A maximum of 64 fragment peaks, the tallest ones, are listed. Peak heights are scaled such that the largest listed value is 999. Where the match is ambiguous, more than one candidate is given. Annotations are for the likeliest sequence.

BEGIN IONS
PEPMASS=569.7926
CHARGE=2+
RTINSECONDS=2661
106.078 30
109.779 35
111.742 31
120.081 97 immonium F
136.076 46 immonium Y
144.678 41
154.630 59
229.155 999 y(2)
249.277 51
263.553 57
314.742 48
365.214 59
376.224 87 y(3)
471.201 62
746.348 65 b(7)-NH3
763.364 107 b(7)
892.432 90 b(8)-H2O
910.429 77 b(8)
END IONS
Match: QASELAYFPL 55%
Observed mass: 1137.571 Da

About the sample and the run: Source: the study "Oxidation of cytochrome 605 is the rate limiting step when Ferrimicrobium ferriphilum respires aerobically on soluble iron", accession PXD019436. Taxon: Ferrimicrobium acidiphilum DSM 19497. Recorded for this sample: strain: DSM 19497; material: cells. Cleavage enzyme: trypsin. Note that the data were acquired on Orbitrap Fusion with HCD fragmentation.